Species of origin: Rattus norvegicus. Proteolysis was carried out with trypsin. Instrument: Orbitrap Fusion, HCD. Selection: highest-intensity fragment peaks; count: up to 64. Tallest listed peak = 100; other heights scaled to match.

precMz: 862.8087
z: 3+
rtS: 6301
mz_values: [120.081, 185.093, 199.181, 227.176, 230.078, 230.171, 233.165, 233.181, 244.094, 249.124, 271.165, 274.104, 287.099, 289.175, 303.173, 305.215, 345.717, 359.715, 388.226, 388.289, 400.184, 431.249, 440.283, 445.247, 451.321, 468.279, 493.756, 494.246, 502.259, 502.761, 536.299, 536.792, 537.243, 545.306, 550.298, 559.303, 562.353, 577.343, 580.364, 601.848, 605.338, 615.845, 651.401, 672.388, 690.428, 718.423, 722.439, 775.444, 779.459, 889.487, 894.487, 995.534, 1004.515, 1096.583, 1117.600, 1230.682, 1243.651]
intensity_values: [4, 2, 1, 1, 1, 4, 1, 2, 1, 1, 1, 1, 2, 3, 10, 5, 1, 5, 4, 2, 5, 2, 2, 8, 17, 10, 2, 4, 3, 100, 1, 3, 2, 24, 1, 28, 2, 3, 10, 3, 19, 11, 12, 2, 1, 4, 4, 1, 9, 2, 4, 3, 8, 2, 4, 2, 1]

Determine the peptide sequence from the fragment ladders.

Precursor at m/z 862.8087 and 3+, hence neutral mass 2585.404 Da.

Here is the y series, read from the C-terminus and starting from water plus a proton (19.018):
y1 451.321: +432.303 = K(+304.21)
y2 580.364: +129.043 = E
y3 651.401: +71.037 = A
y4 722.439: +71.038 = A
y5 779.459: +57.020 = G
y6 894.487: +115.028 = D
y7 995.534: +101.047 = T
y8 1096.583: +101.049 = T
y9 1243.651: +147.068 = F
Difference between MH+ and the last y ion: 1342.76 = residues left unassigned

Take a proton (1.007) as the start and read the b series from the N-terminus:
b1 468.279: +467.272 = Y with the terminal +304.21
b2 605.338: +137.059 = H
b3 718.423: +113.085 = L/I
b4 775.444: +57.021 = G
b5 889.487: +114.043 = N
b6 1004.515: +115.028 = D
b7 1117.600: +113.085 = L/I
b8 1230.682: +113.082 = L/I

Across the two ladders, b 1230.682 to the complement of y 1243.651: 113.09 = L/I

The sequence assigned to this spectrum is [+304.2071]-YHLGNDIILFTTDGAAEK[+304.2071], and its computed mass is 2585.399 Da. The ladders do not distinguish L from I.

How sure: 0.99
Assignments:
m/z 120.081: imm. F
m/z 199.181: int. II-CO
m/z 227.176: int. II
m/z 230.078: int. ND
m/z 244.094: int. DGA
m/z 249.124: int. FT
m/z 274.104: int. TDG
m/z 287.099: int. GND
m/z 303.173: b2²⁺
m/z 305.215: tag ion
m/z 359.715: b3²⁺
m/z 388.226: b4²⁺
m/z 400.184: int. LGND
m/z 440.283: a1
m/z 445.247: b5²⁺
m/z 451.321: y1
m/z 468.279: b1
m/z 493.756: b6-H2O²⁺
m/z 494.246: b6-NH3²⁺
m/z 502.761: b6²⁺
m/z 550.298: b7-H2O²⁺
m/z 559.303: b7²⁺
m/z 562.353: y2-H2O
m/z 577.343: a2
m/z 580.364: y2
m/z 605.338: b2
m/z 615.845: b8²⁺
m/z 651.401: y3
m/z 672.388: b9²⁺
m/z 690.428: a3
m/z 718.423: b3
m/z 722.439: y4
m/z 775.444: b4
m/z 779.459: y5
m/z 889.487: b5
m/z 894.487: y6
m/z 995.534: y7
m/z 1004.515: b6
m/z 1096.583: y8
m/z 1117.600: b7
m/z 1230.682: b8
m/z 1243.651: y9